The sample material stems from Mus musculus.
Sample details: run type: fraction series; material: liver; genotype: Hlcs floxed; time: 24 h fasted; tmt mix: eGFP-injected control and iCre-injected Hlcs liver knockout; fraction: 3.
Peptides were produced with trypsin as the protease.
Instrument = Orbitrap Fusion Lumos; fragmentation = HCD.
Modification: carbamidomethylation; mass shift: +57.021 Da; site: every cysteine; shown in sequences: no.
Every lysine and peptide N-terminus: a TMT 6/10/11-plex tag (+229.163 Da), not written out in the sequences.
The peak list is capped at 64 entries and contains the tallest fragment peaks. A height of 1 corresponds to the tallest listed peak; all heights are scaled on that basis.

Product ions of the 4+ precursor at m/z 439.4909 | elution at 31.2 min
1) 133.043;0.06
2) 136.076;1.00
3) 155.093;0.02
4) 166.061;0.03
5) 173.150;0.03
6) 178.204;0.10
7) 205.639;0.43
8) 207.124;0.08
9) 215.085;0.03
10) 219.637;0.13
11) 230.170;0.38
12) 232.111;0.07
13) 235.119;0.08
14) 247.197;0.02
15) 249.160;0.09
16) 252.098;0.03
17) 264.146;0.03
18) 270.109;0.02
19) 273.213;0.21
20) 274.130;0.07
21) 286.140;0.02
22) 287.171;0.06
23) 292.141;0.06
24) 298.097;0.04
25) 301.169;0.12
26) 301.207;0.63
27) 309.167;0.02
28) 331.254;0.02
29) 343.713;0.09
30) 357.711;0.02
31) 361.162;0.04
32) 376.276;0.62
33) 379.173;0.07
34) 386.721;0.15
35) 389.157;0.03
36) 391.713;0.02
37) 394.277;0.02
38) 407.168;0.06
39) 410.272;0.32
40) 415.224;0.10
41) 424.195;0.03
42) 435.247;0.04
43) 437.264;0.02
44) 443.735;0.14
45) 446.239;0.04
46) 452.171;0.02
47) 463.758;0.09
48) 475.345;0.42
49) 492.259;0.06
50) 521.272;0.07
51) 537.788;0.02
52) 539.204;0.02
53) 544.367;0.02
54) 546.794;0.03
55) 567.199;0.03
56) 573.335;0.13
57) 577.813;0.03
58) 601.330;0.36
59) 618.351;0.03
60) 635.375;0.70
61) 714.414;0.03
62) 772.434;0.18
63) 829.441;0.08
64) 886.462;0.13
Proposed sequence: AHYIDGPHCVK, confident
Modified residues: only the fixed ones; Chemical formula: C73[13C]8H125N19[15N]2O20S; Calculated monoisotopic mass: 1753.9340 Da; Mass error: +0.3 ppm; Share of listed intensity explained: 81%; Bonds covered: 10 of 10; From protein: Epidermal growth factor receptor (Egfr, Q01279); Species: Mus musculus; Measured neutral mass: 1753.934 Da; Peptide ends: one end was not made by the enzyme; Order not fixed by the main ion series: none
Marked peaks: [(133.04, "imm C(cam)"), (136.08, "imm Y"), (207.12, "internal PH-CO"), (219.64, "b2 2+"), (230.17, "tag ion"), (235.12, "internal PH"), (270.11, "internal DGP"), (273.21, "a1"), (286.14, "internal IDG"), (292.14, "internal GPH"), (298.10, "internal HC"), (301.17, "b3 2+"), (301.21, "b1"), (357.71, "b4 2+"), (376.28, "y1"), (386.72, "y4 2+"), (407.17, "internal DGPH"), (410.27, "a2"), (415.22, "b5 2+"), (435.25, "y5 2+"), (443.74, "b6 2+"), (452.17, "internal GPHC"), (463.76, "y6 2+"), (475.35, "y2"), (492.26, "b7 2+"), (521.27, "y7 2+"), (573.34, "a3"), (577.81, "y8 2+"), (601.33, "b3"), (618.35, "y3-NH3"), (635.38, "y3"), (714.41, "b4"), (772.43, "y4"), (829.44, "b5"), (886.46, "b6")]